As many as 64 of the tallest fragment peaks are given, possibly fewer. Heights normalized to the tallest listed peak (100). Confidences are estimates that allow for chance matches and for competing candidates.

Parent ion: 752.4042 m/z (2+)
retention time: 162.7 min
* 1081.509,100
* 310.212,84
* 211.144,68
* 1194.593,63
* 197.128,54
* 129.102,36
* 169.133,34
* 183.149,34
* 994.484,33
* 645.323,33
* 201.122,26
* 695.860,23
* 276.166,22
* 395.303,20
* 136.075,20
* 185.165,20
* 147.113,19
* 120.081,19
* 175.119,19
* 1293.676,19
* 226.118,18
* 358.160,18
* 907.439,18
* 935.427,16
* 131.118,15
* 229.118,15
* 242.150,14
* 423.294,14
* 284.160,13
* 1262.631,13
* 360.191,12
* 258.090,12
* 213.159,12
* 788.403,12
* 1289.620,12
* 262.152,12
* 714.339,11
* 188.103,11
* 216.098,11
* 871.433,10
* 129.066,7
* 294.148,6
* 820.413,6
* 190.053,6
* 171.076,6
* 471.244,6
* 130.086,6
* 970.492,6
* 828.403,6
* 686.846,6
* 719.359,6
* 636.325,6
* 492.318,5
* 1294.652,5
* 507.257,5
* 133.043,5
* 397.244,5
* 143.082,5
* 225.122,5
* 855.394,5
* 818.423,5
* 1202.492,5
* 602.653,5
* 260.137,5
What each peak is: internal PV-28 = 169.133; y1 = 175.119; a2 = 183.149; internal VI-28 = 185.165; internal TN-28 = 188.103; internal PV = 197.128; internal IS = 201.122; b2 = 211.144; internal VI = 213.159; internal TN = 216.098; y2 = 276.166; b3 = 310.212; a4 = 395.303; internal PVIS = 397.244; b4 = 423.294; b5-18 = 492.318; y13^2+ = 695.860; y7 = 820.413; y8 = 907.439; y9 = 994.484; y10 = 1081.509; y11 = 1194.593
Plausible peptides:
* LPVISSSTNSLETR 99%
Chemical formula: C63H110N18O24 | Calculated mass: 1502.7940 Da | Precursor mass error: -0.1 ppm | From protein: Large ribosomal subunit protein mL46 (TRIADDRAFT_55493, B3RV16) | Measured neutral mass: 1502.794 Da | Order taken from the database: T8-E12

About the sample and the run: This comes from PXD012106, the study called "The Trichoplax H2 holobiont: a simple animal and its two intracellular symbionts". Sample organism: Trichoplax sp. H2. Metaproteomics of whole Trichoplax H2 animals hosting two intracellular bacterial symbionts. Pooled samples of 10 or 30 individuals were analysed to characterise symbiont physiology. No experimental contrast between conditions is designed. The sample: material: whole animals. Proteolytic enzyme: trypsin. Fragmentation by HCD; spectra measured on Q Exactive.